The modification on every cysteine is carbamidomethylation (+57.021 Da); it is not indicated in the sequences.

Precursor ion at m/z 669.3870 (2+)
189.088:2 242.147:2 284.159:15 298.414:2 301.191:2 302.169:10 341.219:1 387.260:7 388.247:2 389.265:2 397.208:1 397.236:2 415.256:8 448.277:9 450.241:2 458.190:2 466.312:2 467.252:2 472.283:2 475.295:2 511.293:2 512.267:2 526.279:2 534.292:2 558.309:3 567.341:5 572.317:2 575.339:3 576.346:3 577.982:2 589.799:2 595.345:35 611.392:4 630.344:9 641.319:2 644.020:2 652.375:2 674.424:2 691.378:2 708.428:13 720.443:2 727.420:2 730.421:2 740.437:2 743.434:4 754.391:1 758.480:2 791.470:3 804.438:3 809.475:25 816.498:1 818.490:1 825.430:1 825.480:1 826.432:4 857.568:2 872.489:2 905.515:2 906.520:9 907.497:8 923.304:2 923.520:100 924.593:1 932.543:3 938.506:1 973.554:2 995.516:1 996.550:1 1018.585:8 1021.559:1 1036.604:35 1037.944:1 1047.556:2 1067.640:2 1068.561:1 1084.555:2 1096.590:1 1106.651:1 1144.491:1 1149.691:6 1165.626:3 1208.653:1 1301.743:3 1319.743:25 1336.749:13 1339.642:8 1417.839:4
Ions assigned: 923.520 [y7], 1036.604 [y8], 595.345 [y4], 809.475 [y6], 284.159 [b3-H2O], 708.428 [y5], 302.169 [b3], 448.277 [y3], 630.344 [b6], 415.256 [b4], 1018.585 [y8-H2O], 387.260 [a4], 1149.691 [y9], 743.434 [b7], 575.339 [y9^2+], 791.470 [y6-H2O], 905.515 [y7-H2O], 512.267 [b5-NH3], 872.489 [b8-H2O], 475.295 [int(LFK[hydroxyisobutyryl])], 511.293 [b5-H2O], 189.088 [b2], 341.219 [int(LIN)]
Proposed peptides: {"STLINTLFK[hydroxyisobutyryl]SK": "85%", "something unlisted": "15%"}
Modifications: hydroxyisobutyrylation on K9
Monoisotopic mass: 1336.7602 Da
Intensity explained: 62%
Bond coverage: 7 of 10
Organism: Mus musculus
Measured neutral mass: 1336.759 Da
Residues whose order the peaks leave open: S1-T2, K9-K11

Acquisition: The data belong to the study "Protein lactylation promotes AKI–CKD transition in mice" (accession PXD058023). Species of origin: Mus musculus. The protein sample was treated with trypsin for digestion. The mass spectrometer used for acquisition was timsTOF Pro. Where isotope peaks gave a fragment's charge, it was converted to its singly charged m/z.